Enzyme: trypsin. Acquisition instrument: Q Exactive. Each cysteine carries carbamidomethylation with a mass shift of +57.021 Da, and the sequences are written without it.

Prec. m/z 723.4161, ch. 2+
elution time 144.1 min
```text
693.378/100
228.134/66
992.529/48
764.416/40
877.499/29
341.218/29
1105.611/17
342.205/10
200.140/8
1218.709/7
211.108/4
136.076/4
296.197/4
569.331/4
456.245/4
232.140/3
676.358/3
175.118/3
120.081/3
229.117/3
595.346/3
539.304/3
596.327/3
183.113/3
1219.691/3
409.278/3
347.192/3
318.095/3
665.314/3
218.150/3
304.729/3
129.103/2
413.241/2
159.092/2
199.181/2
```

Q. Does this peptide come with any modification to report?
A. Negative.

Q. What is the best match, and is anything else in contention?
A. LNLLDLAPGGHLGR
Certainty: 99%
Close rivals: none found

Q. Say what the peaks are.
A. 175.118 is y1; 200.140 is a2; 211.108 is b2-NH3; 228.134 is b2; 229.117 is LD internal; 232.140 is y2; 341.218 is b3; 347.192 is y7++; 413.241 is LDLA internal; 456.245 is NLLD internal; 539.304 is y5; 569.331 is b5; 596.327 is y6; 676.358 is y7-NH3; 693.378 is y7; 764.416 is y8; 877.499 is y9; 992.529 is y10; 1105.611 is y11

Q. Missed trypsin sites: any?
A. None were missed.